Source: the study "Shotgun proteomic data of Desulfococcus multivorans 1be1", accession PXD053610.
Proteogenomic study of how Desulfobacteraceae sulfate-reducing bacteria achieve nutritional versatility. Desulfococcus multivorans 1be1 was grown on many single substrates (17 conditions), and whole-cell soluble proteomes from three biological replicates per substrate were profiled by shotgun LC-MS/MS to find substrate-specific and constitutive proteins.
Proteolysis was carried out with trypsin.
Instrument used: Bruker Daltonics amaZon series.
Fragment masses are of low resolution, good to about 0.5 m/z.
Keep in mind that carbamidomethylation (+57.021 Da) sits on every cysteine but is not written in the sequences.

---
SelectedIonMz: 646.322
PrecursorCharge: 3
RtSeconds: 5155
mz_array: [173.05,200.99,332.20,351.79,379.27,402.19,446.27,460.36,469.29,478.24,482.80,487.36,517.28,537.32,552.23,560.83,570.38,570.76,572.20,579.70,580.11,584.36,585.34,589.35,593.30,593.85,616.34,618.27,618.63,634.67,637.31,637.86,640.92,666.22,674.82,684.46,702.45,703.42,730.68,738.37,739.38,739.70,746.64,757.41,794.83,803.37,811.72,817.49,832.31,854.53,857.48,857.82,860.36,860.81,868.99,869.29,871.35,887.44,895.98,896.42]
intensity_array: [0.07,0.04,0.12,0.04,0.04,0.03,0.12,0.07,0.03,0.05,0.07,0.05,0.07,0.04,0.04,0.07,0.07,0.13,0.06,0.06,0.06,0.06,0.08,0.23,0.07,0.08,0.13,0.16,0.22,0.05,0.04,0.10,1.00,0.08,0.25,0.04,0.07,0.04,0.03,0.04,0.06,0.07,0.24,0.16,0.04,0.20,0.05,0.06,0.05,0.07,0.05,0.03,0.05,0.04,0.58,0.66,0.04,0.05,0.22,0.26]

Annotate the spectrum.
y3 +GQK 332.20
y4 +Q 460.36
y5 +E 589.35
y6 +I 702.45
y7 +D 817.49
y8^2+ +F 482.80
y15^2+ 869.29
b9^2+ 487.36
b10^2+ +F 560.83
b11^2+ +D 618.63
b12^2+ +I 674.82
b13^2+ +E 739.38
b14^2+ +Q 803.37
b16^2+ +GQ 895.98
y6-18 684.46
y6 iso1 703.42

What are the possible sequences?
SLDEGDRVTFDIEQGQK, 99%

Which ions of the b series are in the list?
b9, b10, b11, b12, b13, b14 and b16.

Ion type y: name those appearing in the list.
y3, y4, y5, y6, y7, y8 and y15.

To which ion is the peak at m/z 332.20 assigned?
The m/z 332.20 peak is y3, meaning the last 3 residues (GQK), charge 1+.